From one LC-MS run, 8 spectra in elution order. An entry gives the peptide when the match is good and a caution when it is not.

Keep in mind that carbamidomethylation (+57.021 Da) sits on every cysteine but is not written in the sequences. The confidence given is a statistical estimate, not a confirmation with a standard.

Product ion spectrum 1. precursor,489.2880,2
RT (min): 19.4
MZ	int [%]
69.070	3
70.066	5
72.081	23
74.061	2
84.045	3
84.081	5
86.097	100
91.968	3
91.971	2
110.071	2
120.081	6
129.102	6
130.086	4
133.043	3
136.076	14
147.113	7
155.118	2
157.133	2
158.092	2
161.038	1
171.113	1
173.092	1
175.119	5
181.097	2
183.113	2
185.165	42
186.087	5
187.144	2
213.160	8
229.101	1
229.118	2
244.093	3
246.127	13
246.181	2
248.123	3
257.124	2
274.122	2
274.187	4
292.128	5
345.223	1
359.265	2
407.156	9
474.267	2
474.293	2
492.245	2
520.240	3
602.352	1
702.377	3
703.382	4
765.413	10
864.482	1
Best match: LVEYNLVK (60%)
Explained peaks:
72.081: imm V
84.045: imm E-H2O
84.081: imm K-NH3
86.097: imm L/I
129.102: y1-H2O
130.086: y1-NH3
136.076: imm Y
147.113: y1
185.165: a2
213.160: b2
229.118: internal VE
246.181: y2
359.265: y3
407.156: internal EYN
520.240: internal EYNL
765.413: y6
864.482: y7

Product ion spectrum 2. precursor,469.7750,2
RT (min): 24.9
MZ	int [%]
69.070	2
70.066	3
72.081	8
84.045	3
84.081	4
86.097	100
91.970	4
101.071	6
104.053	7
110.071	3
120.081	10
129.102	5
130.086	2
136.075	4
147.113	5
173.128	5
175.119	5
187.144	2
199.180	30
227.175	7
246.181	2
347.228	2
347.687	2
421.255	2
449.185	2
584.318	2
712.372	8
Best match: LLQYFVR (45%)
Explained peaks:
72.081: imm V
84.045: imm Q-NH3
86.097: imm L/I
101.071: imm Q
120.081: imm F
136.075: imm Y
175.119: y1
199.180: a2
227.175: b2
421.255: y3
584.318: y4
712.372: y5

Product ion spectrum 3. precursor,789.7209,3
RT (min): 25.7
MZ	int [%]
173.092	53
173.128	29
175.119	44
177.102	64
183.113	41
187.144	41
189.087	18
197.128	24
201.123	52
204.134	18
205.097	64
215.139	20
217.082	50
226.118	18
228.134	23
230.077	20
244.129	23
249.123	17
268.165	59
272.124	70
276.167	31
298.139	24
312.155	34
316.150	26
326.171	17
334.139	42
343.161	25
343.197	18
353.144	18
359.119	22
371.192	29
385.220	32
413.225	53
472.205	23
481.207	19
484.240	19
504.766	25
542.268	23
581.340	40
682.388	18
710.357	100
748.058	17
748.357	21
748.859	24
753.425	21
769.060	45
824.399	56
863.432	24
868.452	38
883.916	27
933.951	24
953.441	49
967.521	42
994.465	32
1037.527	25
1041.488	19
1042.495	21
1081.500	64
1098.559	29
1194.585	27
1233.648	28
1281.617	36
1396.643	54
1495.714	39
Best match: ATISEVDGVIDSIQENPADHTR (90%)
Explained peaks:
173.092: b2
175.119: y1
268.165: b3-H2O
276.167: y2
413.225: y3
484.240: b5-H2O
748.357: y13++
748.859: y13++ 13C
883.916: y16++
1041.488: y19++
1495.714: y13

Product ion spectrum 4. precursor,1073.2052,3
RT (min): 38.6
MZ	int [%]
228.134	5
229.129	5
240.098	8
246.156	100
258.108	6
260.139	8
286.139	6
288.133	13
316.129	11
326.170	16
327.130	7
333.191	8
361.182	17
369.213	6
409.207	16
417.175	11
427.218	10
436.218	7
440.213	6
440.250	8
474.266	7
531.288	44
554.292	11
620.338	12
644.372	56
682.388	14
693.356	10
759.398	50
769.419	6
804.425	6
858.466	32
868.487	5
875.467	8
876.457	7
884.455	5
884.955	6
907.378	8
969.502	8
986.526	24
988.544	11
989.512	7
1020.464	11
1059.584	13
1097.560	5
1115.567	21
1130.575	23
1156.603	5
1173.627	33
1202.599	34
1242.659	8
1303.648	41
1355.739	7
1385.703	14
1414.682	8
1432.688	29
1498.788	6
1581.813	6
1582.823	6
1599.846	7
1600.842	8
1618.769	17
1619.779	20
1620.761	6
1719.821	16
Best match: TRPEVVSVM(ox)GGILQQEQDTLIENTDDWK (90%)
Explained peaks:
333.191: y2
682.388: b6
769.419: b7
868.487: b8
907.378: y7
1020.464: y8
1242.659: b12
1355.739: b13

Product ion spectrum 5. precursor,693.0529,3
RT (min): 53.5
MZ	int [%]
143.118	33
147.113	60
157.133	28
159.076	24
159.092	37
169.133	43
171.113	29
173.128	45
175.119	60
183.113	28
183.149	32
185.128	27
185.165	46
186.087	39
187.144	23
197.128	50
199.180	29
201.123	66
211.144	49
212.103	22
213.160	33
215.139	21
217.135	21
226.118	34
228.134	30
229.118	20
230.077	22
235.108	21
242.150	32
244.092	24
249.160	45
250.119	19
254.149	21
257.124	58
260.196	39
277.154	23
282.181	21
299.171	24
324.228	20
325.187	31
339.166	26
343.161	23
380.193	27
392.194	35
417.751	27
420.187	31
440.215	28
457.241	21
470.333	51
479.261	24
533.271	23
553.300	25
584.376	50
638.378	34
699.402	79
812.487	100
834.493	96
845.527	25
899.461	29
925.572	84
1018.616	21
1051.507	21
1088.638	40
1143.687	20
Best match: AANYLSAGQLYLLDNPLLK (99%)
Explained peaks:
147.113: y1
187.144: y3++
257.124: b3
260.196: y2
299.171: internal GQL
324.228: internal PLL
325.187: internal NPL
343.161: internal LDN
392.194: a4
420.187: b4
440.215: internal LDNP
470.333: y4
533.271: b5
584.376: y5
699.402: y6
812.487: y7
925.572: y8
1088.638: y9

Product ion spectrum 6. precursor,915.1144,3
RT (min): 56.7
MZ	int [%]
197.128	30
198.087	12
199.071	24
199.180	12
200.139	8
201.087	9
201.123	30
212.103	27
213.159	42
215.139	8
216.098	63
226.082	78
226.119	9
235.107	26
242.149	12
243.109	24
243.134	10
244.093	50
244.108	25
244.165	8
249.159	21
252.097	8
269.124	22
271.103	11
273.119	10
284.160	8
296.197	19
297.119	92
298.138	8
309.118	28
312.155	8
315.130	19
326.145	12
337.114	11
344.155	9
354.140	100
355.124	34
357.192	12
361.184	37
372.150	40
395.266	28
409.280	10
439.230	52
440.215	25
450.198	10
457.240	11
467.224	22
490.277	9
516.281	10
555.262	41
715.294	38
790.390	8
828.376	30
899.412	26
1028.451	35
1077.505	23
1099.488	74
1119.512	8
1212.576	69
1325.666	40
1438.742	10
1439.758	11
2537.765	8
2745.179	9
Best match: ENAGIFSQSQGWLILAEALCGHGER (99%)
Explained peaks:
201.087: internal AE
216.098: a2
226.082: b2-H2O
235.107: internal FS
242.149: internal AGI
243.109: internal NAG
244.093: b2
244.108: internal GW
273.119: internal SQG
297.119: b3-H2O
315.130: b3
344.155: y3-NH3
354.140: b4-H2O
355.124: b4-NH3
357.192: internal GWL
361.184: y3
372.150: b4
450.198: internal FSQS
467.224: b5-H2O
555.262: y5
715.294: y6
828.376: y7
899.412: y8
1028.451: y9
1099.488: y10
1119.512: b11
1212.576: y11
1325.666: y12
1438.742: y13

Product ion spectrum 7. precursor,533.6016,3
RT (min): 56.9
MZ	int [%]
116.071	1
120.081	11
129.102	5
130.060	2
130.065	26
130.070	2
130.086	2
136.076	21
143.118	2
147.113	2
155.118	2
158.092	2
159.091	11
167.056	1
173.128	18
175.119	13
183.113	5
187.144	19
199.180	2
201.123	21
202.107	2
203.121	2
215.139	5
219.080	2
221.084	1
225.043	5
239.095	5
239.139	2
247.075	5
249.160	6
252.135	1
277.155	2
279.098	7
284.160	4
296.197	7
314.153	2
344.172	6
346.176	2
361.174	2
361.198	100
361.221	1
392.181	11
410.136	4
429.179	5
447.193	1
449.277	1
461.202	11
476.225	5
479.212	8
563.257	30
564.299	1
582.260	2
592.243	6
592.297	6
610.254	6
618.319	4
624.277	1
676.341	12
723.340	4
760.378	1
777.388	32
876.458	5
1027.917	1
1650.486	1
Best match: unknown

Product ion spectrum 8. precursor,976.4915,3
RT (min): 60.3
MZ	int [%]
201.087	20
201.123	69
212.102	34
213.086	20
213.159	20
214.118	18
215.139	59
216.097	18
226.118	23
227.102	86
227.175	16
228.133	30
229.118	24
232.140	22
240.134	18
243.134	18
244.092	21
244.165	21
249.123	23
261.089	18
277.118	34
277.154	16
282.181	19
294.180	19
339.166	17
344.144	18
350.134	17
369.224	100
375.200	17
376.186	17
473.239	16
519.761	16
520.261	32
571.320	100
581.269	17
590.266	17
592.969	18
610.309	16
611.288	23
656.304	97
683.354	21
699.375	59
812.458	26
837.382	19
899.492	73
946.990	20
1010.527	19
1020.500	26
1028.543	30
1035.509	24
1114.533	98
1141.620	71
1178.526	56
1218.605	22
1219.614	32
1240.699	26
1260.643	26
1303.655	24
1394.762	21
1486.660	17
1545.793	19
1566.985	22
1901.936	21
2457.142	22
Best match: no reliable match

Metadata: Proteins were proteolysed with trypsin. Data were collected with HCD fragmentation on Q Exactive.